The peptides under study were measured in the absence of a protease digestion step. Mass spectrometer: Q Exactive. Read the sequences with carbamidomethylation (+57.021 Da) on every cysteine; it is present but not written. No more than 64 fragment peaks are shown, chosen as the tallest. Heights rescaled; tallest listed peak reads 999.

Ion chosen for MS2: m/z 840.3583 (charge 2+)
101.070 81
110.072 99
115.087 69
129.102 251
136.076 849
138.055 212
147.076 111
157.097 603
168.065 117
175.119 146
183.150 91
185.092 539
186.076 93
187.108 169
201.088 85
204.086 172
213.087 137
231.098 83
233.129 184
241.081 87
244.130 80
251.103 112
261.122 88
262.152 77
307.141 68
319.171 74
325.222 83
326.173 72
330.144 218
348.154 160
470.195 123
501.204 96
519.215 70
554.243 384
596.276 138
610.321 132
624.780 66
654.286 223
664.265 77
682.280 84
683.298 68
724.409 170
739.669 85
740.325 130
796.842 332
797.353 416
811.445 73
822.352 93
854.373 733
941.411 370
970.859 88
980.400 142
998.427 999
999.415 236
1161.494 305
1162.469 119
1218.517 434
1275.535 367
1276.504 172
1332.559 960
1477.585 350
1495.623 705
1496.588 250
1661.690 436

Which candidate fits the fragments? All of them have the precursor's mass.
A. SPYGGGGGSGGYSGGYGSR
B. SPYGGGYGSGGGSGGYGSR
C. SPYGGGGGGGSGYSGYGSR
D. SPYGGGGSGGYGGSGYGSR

SPYGGGYGSGGGSGGYGSR (B).

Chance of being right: 0.99
Identified fragments: 136.076: imm Y, 157.097: a2, 175.119: y1, 185.092: b2, 233.129: int PY-CO, 261.122: int PY, 262.152: y2, 319.171: y3, 330.144: b3-H2O, 348.154: b3, 501.204: b6-H2O, 519.215: b6, 596.276: y6, 654.286: a7, 664.265: b7-H2O, 682.280: b7, 683.298: y7, 740.325: y8, 796.842: y18++, 797.353: y9, 854.373: y10, 941.411: y11, 980.400: y12-H2O, 998.427: y12, 1161.494: y13, 1218.517: y14, 1275.535: y15, 1332.559: y16, 1477.585: y17-H2O, 1495.623: y17